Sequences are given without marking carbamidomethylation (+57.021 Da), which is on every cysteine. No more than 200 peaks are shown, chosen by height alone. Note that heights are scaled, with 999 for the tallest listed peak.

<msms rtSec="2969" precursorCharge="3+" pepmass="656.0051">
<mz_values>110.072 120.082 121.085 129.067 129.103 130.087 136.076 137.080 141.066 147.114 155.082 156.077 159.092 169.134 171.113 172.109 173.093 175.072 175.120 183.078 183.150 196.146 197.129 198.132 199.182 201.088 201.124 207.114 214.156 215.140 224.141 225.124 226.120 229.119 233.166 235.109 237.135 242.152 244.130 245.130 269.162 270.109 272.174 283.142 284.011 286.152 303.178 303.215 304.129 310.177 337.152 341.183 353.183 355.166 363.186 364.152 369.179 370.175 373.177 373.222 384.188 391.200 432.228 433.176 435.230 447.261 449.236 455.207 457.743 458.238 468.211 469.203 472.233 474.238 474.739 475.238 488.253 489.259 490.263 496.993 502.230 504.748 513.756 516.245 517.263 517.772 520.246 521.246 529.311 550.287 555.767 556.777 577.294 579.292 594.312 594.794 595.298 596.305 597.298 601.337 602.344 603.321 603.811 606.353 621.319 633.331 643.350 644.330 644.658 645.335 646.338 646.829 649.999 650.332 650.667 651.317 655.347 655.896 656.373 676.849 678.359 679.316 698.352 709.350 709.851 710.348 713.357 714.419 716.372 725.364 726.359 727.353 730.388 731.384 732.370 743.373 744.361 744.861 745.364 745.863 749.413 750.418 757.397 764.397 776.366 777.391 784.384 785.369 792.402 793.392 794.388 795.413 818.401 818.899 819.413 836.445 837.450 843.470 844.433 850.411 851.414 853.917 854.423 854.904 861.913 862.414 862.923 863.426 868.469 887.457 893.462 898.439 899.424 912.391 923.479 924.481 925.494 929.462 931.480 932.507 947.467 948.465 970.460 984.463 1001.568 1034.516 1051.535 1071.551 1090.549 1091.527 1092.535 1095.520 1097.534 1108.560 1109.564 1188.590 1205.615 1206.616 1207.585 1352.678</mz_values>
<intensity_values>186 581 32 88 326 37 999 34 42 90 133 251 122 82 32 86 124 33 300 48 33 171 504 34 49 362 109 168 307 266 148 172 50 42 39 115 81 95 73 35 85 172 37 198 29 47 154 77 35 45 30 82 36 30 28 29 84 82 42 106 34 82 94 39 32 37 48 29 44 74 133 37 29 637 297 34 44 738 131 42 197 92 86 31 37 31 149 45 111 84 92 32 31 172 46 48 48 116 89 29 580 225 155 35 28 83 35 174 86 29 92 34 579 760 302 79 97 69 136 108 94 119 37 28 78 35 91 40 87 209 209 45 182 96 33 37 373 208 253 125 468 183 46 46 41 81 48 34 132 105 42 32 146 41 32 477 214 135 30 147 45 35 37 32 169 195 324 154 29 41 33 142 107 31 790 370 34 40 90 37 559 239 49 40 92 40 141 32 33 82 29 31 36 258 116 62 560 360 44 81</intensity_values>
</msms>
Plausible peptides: {"QLEDKFPGQSSFLWQR": "confident, 99%"}
Modified residues: none | Intensity explained: 48% | Backbone bonds with an ion: 12 of 15 | Source protein: Torsin-1A-interacting protein 2 (TOR1AIP2, Q8NFQ8) | Protein's organism: Homo sapiens | Observed mass: 1964.993 Da | Order not shown by the fragments: Q1-L2, E3-K5
Fragment ions: y1 (175.120), y2 (303.178), y3 (489.259), y3(2+) (245.130), y4 (602.344), y5 (749.413), y6 (836.445), y7 (923.479), y8 (1051.535), y9 (1108.560), y10 (1205.615), y11 (1352.678), y11(2+) (676.849), y14(2+) (862.923), b2 (242.152), b8(2+) (458.238), y2-17 (286.152), y3-17 (472.233), y8-17 (1034.516), y8-18(2+) (517.263), y9-18 (1090.549), y9-17 (1091.527), y10-17 (1188.590), y10-18(2+) (594.312), y10-17(2+) (594.794), y12-17(2+) (732.370), y14-18(2+) (853.917), b2-18 (224.141), b2-17 (225.124), b3-18 (353.183), b4-18 (468.211), b5-18 (596.305), b5-17 (597.298), b6-18 (743.373), b6-17 (744.361), b8-17 (898.439), b9-17(2+) (513.756), a2 (214.156), prec-18(3+) (649.999), prec-17(3+) (650.332), internal PG (155.082), internal SS (175.072), internal SF-28 (207.114), internal SF (235.109), internal DK (244.130), internal PGQ (283.142), internal PGQS (370.175), internal DKF (391.200), internal DKFP (488.253), internal EDKF (520.246), imm. F (120.082), imm. W (159.092), imm. F M+1 (121.085), y3 M+1 (490.263), internal EDKF M+1 (521.246), y10-17(2+) M+1 (595.298), prec-17(3+) M+1 (650.667), b6-17 M+1 (745.364), y5 M+1 (750.418), y6 M+1 (837.450), y14-18(2+) M+1 (854.423), y14(2+) M+1 (863.426), y7 M+1 (924.481), y9-17 M+1 (1092.535), y9 M+1 (1109.564), y10 M+1 (1206.616)

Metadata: The sample was obtained from Homo sapiens. The fragmentation method was HCD.